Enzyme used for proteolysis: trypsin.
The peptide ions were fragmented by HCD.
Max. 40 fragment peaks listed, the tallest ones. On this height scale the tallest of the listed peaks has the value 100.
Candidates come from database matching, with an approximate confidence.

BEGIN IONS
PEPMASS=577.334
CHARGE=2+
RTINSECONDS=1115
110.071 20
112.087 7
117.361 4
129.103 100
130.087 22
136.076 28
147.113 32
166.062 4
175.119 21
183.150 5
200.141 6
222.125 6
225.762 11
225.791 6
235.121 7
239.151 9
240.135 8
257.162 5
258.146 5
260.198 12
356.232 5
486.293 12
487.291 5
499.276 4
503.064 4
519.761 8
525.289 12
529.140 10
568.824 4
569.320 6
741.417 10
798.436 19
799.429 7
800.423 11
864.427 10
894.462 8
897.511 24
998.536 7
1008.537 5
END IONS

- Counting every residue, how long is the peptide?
  Residues: 11.

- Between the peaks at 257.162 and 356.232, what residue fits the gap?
  They sit 99.070 apart, and that matches valine (V) (residue mass 99.068).

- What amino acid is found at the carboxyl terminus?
  Lysine (K)

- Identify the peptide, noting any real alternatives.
  KQVGPASPEIK [99%]

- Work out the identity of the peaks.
  129.103 y1-H2O; 130.087 y1-NH3; 147.113 y1; 239.151 b2-H2O; 240.135 b2-NH3; 257.162 b2; 260.198 y2; 356.232 b3; 486.293 y4; 568.824 p-NH3 2+; 741.417 y7; 798.436 y8; 897.511 y9; 1008.537 y10-NH3

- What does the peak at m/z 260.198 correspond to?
  That's y2 at m/z 260.198, in other words the last 2 residues (IK), charge 1+.

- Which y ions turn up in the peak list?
  y1, y2, y4, y7, y8 and y9.

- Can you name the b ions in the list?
  b2 and b3.